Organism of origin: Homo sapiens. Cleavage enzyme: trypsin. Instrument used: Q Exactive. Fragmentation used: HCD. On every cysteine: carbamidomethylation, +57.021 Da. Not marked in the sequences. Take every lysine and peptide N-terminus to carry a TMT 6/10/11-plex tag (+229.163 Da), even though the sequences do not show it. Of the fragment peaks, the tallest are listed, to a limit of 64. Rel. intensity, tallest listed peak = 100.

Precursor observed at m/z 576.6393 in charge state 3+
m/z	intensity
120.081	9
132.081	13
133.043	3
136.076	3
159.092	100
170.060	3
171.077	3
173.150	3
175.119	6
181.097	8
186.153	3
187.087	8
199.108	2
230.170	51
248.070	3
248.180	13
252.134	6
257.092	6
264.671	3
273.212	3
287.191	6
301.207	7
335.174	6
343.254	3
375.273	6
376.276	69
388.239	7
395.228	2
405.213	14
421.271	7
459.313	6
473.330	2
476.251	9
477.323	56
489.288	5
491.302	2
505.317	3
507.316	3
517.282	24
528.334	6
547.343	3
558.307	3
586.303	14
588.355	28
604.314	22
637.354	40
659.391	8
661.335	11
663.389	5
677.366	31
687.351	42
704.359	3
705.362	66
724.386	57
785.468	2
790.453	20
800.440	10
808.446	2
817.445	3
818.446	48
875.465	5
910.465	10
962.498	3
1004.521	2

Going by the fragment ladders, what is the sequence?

The neutral mass of the precursor (m/z 576.6393, 3+) is 1726.896 Da.

For the y series, read from the C-terminus and start from water plus a proton (19.018):
y1 376.276: +357.258 = K(+229.16)
y2 477.323: +101.047 = T
y3 637.354: +160.031 = C(+57.02)
y4 724.386: +87.032 = S
y5 910.465: +186.079 = W
From the final y ion to the full peptide (MH+): 817.44 = residues not identified by this step

b series (read from the N-terminus; start 1.007, a proton):
b1 287.191: +286.184 = G with the terminal +229.16
b2 388.239: +101.048 = T
b3 517.282: +129.043 = E
b4 604.314: +87.032 = S
b5 705.362: +101.048 = T
b6 818.446: +113.084 = L/I
b7 1004.521: +186.075 = W

The peptide matched here is GTESTLWSCTK; its mass is calculated as 1726.897 Da. Telling L from I takes more than these masses.

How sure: confident
Peak labels: 133.043 immonium C(cam), 159.092 immonium W, 230.170 cleaved tag, 248.070 SC internal, 287.191 b1, 376.276 y1, 388.239 b2, 459.313 y2-18, 477.323 y2, 489.288 a3, 517.282 b3, 586.303 b4-18, 604.314 b4, 637.354 y3, 677.366 a5, 687.351 b5-18, 705.362 b5, 724.386 y4, 790.453 a6, 800.440 b6-18, 818.446 b6, 910.465 y5, 1004.521 b7